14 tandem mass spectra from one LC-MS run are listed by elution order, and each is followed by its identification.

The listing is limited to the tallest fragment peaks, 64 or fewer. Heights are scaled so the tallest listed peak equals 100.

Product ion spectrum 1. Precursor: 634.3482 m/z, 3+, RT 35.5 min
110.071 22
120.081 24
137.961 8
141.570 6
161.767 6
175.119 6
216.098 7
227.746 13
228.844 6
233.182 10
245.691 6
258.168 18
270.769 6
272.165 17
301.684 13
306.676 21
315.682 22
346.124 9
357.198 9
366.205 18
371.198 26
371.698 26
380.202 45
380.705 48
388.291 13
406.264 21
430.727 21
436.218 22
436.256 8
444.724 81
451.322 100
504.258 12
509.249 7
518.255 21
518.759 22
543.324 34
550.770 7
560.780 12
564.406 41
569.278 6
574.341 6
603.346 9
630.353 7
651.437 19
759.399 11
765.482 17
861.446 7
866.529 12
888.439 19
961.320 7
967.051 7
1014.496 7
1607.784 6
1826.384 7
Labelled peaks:
immonium H 110.07
immonium F 120.08
int(TN) 216.10
b2^2 272.17
b3-H2O^2 306.68
b3^2 315.68
int(SEE) 346.12
b4-H2O^2 371.20
b4^2 380.20
b1 406.26
b5^2 444.72
y1 451.32
b6-H2O^2 509.25
b6^2 518.26
b6^2 isotope 518.76
b2 543.32
y2 564.41
b3 630.35
y3 651.44
b4 759.40
y4 765.48
y5 866.53
b5 888.44
Best match: (tmtpro)-THSEEFTNSLK(tmtpro), 99%

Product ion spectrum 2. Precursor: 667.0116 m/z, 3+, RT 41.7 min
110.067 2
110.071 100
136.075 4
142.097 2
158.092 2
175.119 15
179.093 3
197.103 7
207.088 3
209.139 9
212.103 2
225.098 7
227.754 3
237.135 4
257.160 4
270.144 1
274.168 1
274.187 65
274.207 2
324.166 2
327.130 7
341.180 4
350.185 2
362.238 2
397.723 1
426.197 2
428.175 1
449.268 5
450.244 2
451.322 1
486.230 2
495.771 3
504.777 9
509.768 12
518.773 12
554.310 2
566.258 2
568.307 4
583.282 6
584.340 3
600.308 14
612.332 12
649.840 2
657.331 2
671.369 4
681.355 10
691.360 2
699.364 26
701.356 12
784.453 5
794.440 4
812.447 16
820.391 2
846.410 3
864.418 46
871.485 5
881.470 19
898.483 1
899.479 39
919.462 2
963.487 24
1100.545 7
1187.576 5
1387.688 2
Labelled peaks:
immonium H 110.07
immonium Y 136.08
y1-NH3 158.09
y1 175.12
int(SH-CO) 197.10
int(SH-H2O) 207.09
int(HV-CO) 209.14
int(PN) 212.10
int(SH) 225.10
int(HV) 237.14
y2-NH3 257.16
y2 274.19
int(SHV) 324.17
int(PND) 327.13
b1 362.24
int(PNDV) 426.20
int(TPND) 428.18
b2 449.27
y4-NH3 486.23
b7-H2O^2 509.77
b7^2 518.77
b8^2 568.31
y5-NH3 583.28
a3 584.34
y5 600.31
b3 612.33
b9^2 649.84
a4 671.37
b4-H2O 681.36
b10-H2O^2 691.36
b4 699.36
y6 701.36
a5 784.45
b5-H2O 794.44
b5 812.45
y7-H2O 846.41
y7 864.42
a6 871.49
b6-H2O 881.47
b6 899.48
y8 963.49
y9 1100.55
y10 1187.58
y12 1387.69
Best match: (tmtpro)-GSYSLSHVYTPNDVR, 99%

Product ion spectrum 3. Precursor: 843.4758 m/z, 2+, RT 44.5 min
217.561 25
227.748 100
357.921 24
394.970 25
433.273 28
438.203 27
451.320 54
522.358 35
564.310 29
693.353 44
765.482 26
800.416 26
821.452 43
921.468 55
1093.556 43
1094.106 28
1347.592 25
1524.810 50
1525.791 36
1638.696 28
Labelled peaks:
b1 433.27
y1 451.32
y2 522.36
b2 564.31
b3 693.35
y5 765.48
b5 921.47
b7 1093.56
Best match: (tmtpro)-QMELDTAAAK(tmtpro), 99%

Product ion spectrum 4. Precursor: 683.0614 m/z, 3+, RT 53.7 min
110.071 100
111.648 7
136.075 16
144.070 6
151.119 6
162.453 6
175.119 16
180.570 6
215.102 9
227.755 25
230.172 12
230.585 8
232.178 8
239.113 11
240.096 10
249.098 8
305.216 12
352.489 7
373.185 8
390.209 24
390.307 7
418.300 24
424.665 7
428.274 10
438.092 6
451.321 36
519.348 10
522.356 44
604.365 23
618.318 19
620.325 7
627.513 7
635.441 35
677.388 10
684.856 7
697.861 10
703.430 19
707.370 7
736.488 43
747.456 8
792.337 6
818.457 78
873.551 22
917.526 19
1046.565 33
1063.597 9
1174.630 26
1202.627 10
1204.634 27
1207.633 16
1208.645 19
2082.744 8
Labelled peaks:
immonium H 110.07
int(VD) 215.10
int(HT) 239.11
whole tag 305.22
a1 390.31
b1 418.30
y5-H2O^2 428.27
y1 451.32
y2 522.36
b3 604.37
y3 635.44
parent-NH3^3 677.39
b10-H2O^2 697.86
b4 703.43
y4 736.49
b5 818.46
y5 873.55
b6 917.53
b7 1046.57
b8 1174.63
Best match: (tmtpro)-IGEVDVEQHTLAK(tmtpro), 99%

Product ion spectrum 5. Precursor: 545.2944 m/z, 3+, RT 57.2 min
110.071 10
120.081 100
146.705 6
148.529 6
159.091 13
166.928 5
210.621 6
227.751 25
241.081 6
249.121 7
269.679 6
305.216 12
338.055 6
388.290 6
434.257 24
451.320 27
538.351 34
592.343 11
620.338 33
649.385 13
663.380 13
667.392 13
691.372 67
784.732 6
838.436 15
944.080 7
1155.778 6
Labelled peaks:
immonium F 120.08
immonium W 159.09
y2^2 269.68
whole tag 305.22
b1 434.26
y1 451.32
y2 538.35
a2 592.34
b2 620.34
y3-H2O 649.39
a3 663.38
y3 667.39
b3 691.37
b4 838.44
Best match: (tmtpro)-EWAFEESK(tmtpro), 99%

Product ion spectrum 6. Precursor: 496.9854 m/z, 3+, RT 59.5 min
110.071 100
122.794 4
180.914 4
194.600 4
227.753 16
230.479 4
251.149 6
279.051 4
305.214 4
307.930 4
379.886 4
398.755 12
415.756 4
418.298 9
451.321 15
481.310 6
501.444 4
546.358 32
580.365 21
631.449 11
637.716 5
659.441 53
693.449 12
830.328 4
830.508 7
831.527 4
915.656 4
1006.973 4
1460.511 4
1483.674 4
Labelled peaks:
immonium H 110.07
int(LH) 251.15
whole tag 305.21
b5^2 398.76
y4^2 415.76
b1 418.30
y1 451.32
b3 546.36
y2 580.37
a4 631.45
b4 659.44
y3 693.45
y4 830.51
Best match: (tmtpro)-LAGLHLEK(tmtpro), 99%

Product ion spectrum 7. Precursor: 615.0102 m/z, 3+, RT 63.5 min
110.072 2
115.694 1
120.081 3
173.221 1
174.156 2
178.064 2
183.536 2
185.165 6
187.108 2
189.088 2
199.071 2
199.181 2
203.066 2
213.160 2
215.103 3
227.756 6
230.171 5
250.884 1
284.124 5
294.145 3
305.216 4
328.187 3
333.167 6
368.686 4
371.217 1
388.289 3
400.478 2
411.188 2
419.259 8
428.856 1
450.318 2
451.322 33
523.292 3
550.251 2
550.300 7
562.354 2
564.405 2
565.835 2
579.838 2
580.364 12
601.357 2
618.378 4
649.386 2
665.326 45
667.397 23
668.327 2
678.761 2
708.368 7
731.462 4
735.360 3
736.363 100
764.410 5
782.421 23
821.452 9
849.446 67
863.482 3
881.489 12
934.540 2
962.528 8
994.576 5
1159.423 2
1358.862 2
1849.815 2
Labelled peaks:
int(IV-CO) 185.17
int(VD-CO) 187.11
int(DS) 203.07
int(IV) 213.16
int(VD) 215.10
whole tag 305.22
int(IVD) 328.19
b1 419.26
y1 451.32
b2 550.30
y2-H2O 562.35
y2 580.36
y3-H2O 649.39
b3 665.33
y3 667.40
a4 708.37
b4 736.36
y4-H2O 764.41
y4 782.42
a5 821.45
b5 849.45
y5-H2O 863.48
y5 881.49
a6 934.54
b6 962.53
y6 994.58
Best match: (tmtpro)-NMDAIIVDSEK(tmtpro), 99%

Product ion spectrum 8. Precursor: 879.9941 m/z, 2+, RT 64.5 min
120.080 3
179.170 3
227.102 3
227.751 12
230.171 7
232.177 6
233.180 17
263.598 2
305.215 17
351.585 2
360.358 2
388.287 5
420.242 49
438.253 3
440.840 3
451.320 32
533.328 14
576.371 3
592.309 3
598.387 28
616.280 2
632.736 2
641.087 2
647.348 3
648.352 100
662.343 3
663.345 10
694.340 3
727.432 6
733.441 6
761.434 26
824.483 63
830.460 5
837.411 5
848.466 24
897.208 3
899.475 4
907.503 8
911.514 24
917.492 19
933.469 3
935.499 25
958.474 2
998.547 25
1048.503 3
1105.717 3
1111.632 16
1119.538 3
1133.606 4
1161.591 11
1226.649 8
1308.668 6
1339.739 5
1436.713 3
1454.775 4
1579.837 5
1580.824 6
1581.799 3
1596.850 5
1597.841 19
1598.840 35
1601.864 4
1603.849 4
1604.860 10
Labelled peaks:
immonium F 120.08
int(PE) 227.10
whole tag 305.22
b1 420.24
y1 451.32
b2 533.33
y2 598.39
b3 648.35
y3 727.43
a4 733.44
b4 761.43
y4 824.48
b5-H2O 830.46
b5 848.47
a6 907.50
y5 911.51
b6-H2O 917.49
b6 935.50
y6 998.55
y7 1111.63
a8 1133.61
b8 1161.59
y8 1226.65
b9 1308.67
y9 1339.74
Best match: (tmtpro)-DIDISSPEFK(tmtpro), 99%

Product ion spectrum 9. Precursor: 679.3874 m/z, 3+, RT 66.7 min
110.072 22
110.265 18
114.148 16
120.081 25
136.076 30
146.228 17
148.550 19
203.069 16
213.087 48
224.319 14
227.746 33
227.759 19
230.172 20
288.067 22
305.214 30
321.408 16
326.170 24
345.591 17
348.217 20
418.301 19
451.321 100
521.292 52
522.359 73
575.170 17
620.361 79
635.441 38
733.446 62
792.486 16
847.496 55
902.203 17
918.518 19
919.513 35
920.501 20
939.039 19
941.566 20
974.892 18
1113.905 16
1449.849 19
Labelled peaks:
int(PD) 213.09
whole tag 305.21
int(PDL) 326.17
y1 451.32
b2 521.29
y2 522.36
b3 620.36
y3 635.44
b4 733.45
b5 847.50
Best match: (tmtpro)-SEVLNIDNPDLAK(tmtpro), 99%

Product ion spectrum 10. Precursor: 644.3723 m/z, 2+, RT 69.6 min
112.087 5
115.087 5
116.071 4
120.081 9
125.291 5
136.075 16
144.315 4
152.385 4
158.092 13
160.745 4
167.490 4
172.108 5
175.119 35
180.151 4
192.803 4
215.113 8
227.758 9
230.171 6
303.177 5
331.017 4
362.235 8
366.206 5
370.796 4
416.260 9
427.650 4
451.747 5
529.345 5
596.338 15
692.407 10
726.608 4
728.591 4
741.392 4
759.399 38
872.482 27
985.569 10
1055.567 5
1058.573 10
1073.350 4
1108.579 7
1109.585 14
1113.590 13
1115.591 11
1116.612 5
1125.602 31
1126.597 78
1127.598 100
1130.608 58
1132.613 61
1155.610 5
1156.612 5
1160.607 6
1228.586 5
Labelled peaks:
immonium R-NH3 112.09
immonium F 120.08
immonium Y 136.08
y1-NH3 158.09
y1 175.12
y2-NH3 215.11
y3 303.18
b1 362.24
y4 416.26
y5 529.35
b3 596.34
y6 692.41
b4-H2O 741.39
b4 759.40
b5 872.48
b6 985.57
Best match: (tmtpro)-GFSYLLAGR, 99%

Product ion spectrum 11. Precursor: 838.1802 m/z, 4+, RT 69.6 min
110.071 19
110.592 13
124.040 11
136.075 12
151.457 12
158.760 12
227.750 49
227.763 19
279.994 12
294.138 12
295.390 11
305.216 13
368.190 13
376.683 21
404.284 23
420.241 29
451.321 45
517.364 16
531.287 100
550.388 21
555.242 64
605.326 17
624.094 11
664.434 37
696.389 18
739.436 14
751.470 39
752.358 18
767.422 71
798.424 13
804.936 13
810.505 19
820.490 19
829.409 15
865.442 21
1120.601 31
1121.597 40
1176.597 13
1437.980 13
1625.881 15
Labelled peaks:
immonium H 110.07
whole tag 305.22
b1 420.24
y1 451.32
y2 550.39
b3 605.33
y3 664.43
b4 752.36
b5 865.44
Best match: (tmtpro)-DGQM(ox)LPGEDEPLHALVTANTM(ox)ENVK(tmtpro), 90%

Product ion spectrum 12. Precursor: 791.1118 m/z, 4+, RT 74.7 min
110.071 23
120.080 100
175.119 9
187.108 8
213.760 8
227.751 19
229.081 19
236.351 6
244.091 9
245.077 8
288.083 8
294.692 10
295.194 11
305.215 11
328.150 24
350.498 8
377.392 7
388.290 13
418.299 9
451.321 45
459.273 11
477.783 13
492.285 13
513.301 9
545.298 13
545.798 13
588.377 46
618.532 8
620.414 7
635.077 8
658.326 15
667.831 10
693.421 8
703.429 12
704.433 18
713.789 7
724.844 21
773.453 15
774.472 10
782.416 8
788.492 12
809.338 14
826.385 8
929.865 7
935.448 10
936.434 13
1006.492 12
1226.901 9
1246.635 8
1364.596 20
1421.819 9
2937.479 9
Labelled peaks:
immonium H 110.07
immonium F 120.08
b2 229.08
int(GGE) 244.09
int(ED) 245.08
int(DGD) 288.08
y2^2 294.69
whole tag 305.22
b3 328.15
y1 451.32
y5^2 459.27
y7^2 545.30
y7^2 isotope 545.80
y2 588.38
y9-H2O^2 658.33
y10^2 724.84
y4 788.49
b8 935.45
b9 1006.49
b13 1364.60
Best match: (ac)-ADVLDLHEAGGEDFAMDEDGDESIHK(tmtpro), 90%

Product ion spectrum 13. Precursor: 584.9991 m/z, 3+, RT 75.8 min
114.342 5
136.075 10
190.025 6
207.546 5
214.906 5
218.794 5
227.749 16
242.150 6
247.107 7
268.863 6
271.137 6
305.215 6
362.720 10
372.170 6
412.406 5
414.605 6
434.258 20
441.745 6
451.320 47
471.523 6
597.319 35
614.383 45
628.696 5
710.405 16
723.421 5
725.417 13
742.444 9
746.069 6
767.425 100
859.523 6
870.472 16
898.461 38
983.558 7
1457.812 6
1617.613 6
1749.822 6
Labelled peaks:
immonium Y 136.08
int(LQ) 242.15
whole tag 305.22
b1 434.26
y1 451.32
b2 597.32
y2 614.38
b3 710.41
y3-NH3 725.42
y3 742.44
b4 767.43
a5 870.47
b5 898.46
Best match: (tmtpro)-EYLGMLQYK(tmtpro), 99%

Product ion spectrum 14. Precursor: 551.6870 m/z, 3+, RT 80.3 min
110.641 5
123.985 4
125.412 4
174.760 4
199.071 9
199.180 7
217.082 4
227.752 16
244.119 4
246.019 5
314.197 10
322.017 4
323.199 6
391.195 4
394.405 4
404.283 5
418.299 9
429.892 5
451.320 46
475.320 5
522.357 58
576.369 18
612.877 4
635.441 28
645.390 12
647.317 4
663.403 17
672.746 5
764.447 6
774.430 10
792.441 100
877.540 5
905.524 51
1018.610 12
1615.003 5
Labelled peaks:
int(SE-H2O) 199.07
int(SE) 217.08
b1 418.30
y1 451.32
b2 475.32
y2 522.36
b3 576.37
y3 635.44
b4-H2O 645.39
b4 663.40
a5 764.45
b5-H2O 774.43
b5 792.44
b6 905.52
b7 1018.61
Best match: (tmtpro)-LGTSELLLAK(tmtpro), 99%

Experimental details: Sample from Homo sapiens. The study extends TMTpro isobaric tagging to a 35-plex set by adding deuterium-containing reporter variants, normalising non-deuterated and deuterated channels as separate sub-plexes joined by a bridge channel. The approach was applied to compare protein expression between human cell lines and to a cysteine chemoproteomics experiment for compounds binding Pin1 cysteine-113. The sample: material: cells. The protein sample was treated with trypsin for digestion. Ion dissociation was performed by HCD.